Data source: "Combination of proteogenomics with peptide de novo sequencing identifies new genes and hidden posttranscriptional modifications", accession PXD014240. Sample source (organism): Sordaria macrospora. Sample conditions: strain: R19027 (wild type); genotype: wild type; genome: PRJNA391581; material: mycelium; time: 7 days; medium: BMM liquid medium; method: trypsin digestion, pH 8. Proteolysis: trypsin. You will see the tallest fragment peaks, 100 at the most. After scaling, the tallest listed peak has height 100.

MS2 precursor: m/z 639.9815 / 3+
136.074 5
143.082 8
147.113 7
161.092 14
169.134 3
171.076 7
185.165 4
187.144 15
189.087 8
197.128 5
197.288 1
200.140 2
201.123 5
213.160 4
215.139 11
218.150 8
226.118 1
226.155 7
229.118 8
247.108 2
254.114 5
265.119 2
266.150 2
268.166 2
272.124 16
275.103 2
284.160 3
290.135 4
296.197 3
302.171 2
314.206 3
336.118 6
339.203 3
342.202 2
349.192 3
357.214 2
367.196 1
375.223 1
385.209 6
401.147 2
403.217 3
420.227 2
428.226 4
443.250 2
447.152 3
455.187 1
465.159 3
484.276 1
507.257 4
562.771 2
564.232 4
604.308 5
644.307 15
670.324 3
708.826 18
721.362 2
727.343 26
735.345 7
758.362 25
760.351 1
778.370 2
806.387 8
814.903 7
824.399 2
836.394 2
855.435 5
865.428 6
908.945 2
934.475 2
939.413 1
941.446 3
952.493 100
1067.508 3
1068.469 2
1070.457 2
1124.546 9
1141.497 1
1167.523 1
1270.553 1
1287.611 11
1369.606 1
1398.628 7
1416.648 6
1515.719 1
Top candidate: TSTLVEYGDPKGYSAMAK
How sure: 0.99
Alternative assignments: none
Modifications: none
Calculated mass: 1916.9190 Da
Bond coverage: 17 of 17
Source protein: Saccharopine dehydrogenase [NADP(+), L-glutamate-forming] (SMACR_02595, A0A8S9A061)
Residues: 370-387
Organism: Sordaria macrospora
Neutral mass: 1916.923 Da
Peak assignments: 136.074 = immonium Y, 147.113 = y1+, 161.092 = a2+, 171.076 = b2-H2O+, 185.165 = int LV-CO, 187.144 = int TL-CO, 189.087 = b2+, 197.128 = int TL-H2O, 200.140 = y2-H2O+, 201.123 = y2-NH3+, 213.160 = int LV, 215.139 = int TL, 218.150 = y2+, 226.155 = int PK, 229.118 = int VE, 272.124 = b3-H2O+, 284.160 = int STL-H2O, 290.135 = b3+, 296.197 = int TLV-H2O, 302.171 = int STL, 314.206 = int TLV, 336.118 = int YGD, 342.202 = int LVE, 349.192 = y3+, 375.223 = a4+, 385.209 = b4-H2O+, 403.217 = b4+, 420.227 = y4+, 428.226 = y8++, 443.250 = int TLVE, 465.159 = int EYGD, 484.276 = b5-H2O+, 507.257 = y5+, 562.771 = y11++, 604.308 = int PKGYSA, 644.307 = y12++, 670.324 = y6+, 708.826 = y13++, 727.343 = y7+, 758.362 = y14++, 806.387 = y15-NH3++, 814.903 = y15++, 855.435 = y8+, 865.428 = y16++, 908.945 = y17++, 934.475 = y9-H2O+, 952.493 = y9+, 1067.508 = y10+, 1124.546 = y11+, 1287.611 = y12+, 1398.628 = y13-H2O+, 1416.648 = y13+, 1515.719 = y14+